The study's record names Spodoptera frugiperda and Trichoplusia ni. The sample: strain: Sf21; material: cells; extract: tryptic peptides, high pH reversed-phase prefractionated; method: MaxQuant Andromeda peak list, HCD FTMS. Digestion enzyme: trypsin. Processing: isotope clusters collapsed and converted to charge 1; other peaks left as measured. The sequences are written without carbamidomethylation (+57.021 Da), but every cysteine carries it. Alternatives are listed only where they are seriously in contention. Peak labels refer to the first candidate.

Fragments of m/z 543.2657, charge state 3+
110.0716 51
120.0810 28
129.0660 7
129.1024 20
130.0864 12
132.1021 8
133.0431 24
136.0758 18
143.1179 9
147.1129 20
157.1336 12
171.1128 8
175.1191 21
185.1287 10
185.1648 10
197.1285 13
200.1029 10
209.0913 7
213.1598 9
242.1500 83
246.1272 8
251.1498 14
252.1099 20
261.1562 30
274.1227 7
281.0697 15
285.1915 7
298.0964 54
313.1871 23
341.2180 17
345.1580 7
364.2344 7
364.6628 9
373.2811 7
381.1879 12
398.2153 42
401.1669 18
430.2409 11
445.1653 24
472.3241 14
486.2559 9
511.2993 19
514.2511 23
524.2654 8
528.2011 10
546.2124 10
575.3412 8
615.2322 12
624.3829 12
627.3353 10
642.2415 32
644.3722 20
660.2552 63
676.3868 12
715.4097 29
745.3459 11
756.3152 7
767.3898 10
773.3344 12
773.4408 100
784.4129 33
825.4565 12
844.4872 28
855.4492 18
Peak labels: 147.1129: y1 +K, 261.1562: y2 +N, 398.2153: y3 +H, 511.2993: y4 +L, 624.3829: y5 +L, 784.4129: y6 +C, 855.4492: y7 +A, 298.0964: b2 +CH, 445.1653: b3 +F, 546.2124: b4 +T, 660.2552: b5 +N, 773.3344: b6 +I, 129.1024: y1-H2O, 130.0864: y1-NH3, 381.1879: y3-NH3, 767.3898: y6-NH3, 528.2011: b4-H2O, 642.2415: b5-H2O, 756.3152: b6-NH3, 133.0431: a1, 745.3459: a6, 157.1336: int(IA-CO), 185.1287: int(IA), 246.1272: int(CL-CO), 251.1498: int(LH), 252.1099: int(HN), 274.1227: int(CL), 345.1580: int(IAC), 364.2344: int(LLH), 524.2654: int(CLLH), 110.0716: H immonium, 120.0810: F immonium
Peptide call: CHFTNIACLLHNK, probability 0.99
Modifications: only the fixed ones
Formula: C70H110N22O19S2
Bonds covered: 11 of 12
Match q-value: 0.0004
Protein match: Lysosomal aspartic protease isoform X1 (LOC118276061, A0A9R0DE95)
Protein positions: 97-109
Order taken from the database: C1-H2